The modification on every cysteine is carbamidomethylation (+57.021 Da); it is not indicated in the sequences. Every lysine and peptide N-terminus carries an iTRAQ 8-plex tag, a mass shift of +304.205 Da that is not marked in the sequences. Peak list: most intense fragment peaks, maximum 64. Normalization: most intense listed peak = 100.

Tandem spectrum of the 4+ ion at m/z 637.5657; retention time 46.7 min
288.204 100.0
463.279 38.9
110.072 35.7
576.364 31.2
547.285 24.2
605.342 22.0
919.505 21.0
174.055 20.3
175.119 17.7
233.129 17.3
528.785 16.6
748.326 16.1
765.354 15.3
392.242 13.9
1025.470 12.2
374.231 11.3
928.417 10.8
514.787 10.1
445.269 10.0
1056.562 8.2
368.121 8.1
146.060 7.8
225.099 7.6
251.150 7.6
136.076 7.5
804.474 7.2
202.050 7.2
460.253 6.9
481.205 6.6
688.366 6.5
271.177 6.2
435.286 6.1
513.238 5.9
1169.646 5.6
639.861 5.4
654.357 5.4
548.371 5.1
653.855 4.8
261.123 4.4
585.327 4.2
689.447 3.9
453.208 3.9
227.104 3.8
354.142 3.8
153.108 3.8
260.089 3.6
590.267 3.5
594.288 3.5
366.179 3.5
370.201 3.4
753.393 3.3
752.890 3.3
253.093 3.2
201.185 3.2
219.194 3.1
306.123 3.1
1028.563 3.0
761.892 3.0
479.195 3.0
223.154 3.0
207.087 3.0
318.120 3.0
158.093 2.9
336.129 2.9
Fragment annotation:
- 175.119: y1
- 288.204: y2
- 460.253: y4
- 547.285: y5
- 765.354: y6
- 928.417: y7
- 1025.470: y8
- 513.238: y8^2
- 392.242: b1
- 463.279: b2
- 576.364: b3
- 689.447: b4
- 804.474: b5
- 919.505: b6
- 1056.562: b7
- 528.785: b7^2
- 1169.646: b8
- 585.327: b8^2
- 653.855: b9^2
- 761.892: b11^2
- 158.093: y1-NH3
- 271.177: y2-NH3
- 748.326: y6-NH3
- 445.269: b2-H2O
- 688.366: b10-H2O^2
- 752.890: b11-H2O^2
- 435.286: a2
- 548.371: a3
- 1028.563: a7
- 207.087: int HS-H2O
- 223.154: int HL-CO
- 225.099: int HS
- 227.104: int EP
- 233.129: int PY-CO
- 251.150: int HL
- 253.093: int DH
- 260.089: int SGD
- 261.123: int PY
- 336.129: int HSE-H2O
- 354.142: int HSE
- 366.179: int DHL
- 368.121: int DDH
- 479.195: int PYW(+31.99)
- 481.205: int LDDH
- 110.072: immonium H
- 136.076: immonium Y
- 654.357: b9^2 isotope
- 753.393: b11-H2O^2 isotope
Rank 1: SALLDDHLHSEPYW(+31.99)SGDLR
Posterior probability: 90%
Modified residues: dioxidation on W14
Calculated monoisotopic mass: 2546.2344 Da
Matched intensity: 83%
Backbone bonds with an ion: 16 of 18
Precursor neutral mass: 2546.234 Da

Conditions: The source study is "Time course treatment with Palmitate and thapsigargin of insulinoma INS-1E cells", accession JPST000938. Taxon: Rattus rattus. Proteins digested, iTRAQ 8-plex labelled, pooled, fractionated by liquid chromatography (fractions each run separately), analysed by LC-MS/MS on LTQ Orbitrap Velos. Sample details: material: INS-1E insulinoma cells; strain: INS-1E. The proteins underwent trypsin digestion. MS/MS on LTQ Orbitrap Velos, fragmentation by HCD.